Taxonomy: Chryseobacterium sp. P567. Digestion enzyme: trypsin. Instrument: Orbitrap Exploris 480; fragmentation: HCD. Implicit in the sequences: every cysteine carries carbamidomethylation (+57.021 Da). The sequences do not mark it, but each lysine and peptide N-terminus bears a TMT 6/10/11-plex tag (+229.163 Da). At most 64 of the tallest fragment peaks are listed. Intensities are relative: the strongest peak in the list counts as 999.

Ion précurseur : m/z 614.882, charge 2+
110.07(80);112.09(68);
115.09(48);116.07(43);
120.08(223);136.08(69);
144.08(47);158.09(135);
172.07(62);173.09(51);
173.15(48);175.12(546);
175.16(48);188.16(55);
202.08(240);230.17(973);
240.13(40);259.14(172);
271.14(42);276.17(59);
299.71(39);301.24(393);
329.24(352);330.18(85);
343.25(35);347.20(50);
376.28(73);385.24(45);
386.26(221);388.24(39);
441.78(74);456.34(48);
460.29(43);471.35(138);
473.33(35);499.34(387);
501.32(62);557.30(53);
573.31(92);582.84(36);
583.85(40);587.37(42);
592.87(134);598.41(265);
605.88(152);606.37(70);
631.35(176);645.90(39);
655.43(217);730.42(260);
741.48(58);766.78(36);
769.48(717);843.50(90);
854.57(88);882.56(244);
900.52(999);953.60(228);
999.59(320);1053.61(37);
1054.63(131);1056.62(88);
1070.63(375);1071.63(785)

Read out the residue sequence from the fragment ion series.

The precursor is at m/z 614.882, its charge is 2+, and its neutral mass is 1227.749 Da.

Starting from water plus a proton (19.018), the y series reads from the C-terminus:
y1 175.12: +156.10 = R
y2 276.17: +101.05 = T
y3 347.20: +71.03 = A
y4 460.29: +113.09 = L/I
y6 631.35: +171.06 = perhaps G + N (order unknown)
y7 730.42: +99.07 = V
y8 843.50: +113.08 = L/I
y9 900.52: +57.02 = G
Delta mass, final y ion to intact peptide (MH+): 328.24 = V with the terminal +229.16

b ions in order from the N-terminus, measured from a proton (1.007):
b1 329.24: +328.23 = V with the terminal +229.16
b2 386.26: +57.02 = G
b3 499.34: +113.08 = L/I
b4 598.41: +99.07 = V
b5 655.43: +57.02 = G
b6 769.48: +114.05 = N
b7 882.56: +113.08 = L/I
b8 953.60: +71.04 = A
The last b ion falls 257.15 short of MH+ minus water, which corresponds to perhaps R + T (order unknown)

Peptide: VGIVGNLATR | calculated mass: 1227.750 Da. The masses do not tell L from I, so that choice is not read from the ladders.

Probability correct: 0.99
Annotation:
* 112.09 = R-NH3 immonium
* 144.08 = int. GN-CO
* 158.09 = y1-NH3
* 172.07 = int. GN
* 173.09 = int. AT
* 175.12 = y1
* 230.17 = intact tag
* 259.14 = y2-NH3
* 271.14 = int. VGN
* 276.17 = y2
* 301.24 = a1
* 329.24 = b1
* 330.18 = y3-NH3
* 347.20 = y3
* 386.26 = b2
* 460.29 = y4
* 471.35 = a3
* 499.34 = b3
* 557.30 = y5-NH3
* 598.41 = b4
* 605.88 = parent-H2O 2+
* 606.37 = parent-NH3 2+
* 631.35 = y6
* 655.43 = b5
* 730.42 = y7
* 741.48 = a6
* 769.48 = b6
* 843.50 = y8
* 854.57 = a7
* 882.56 = b7
* 900.52 = y9
* 953.60 = b8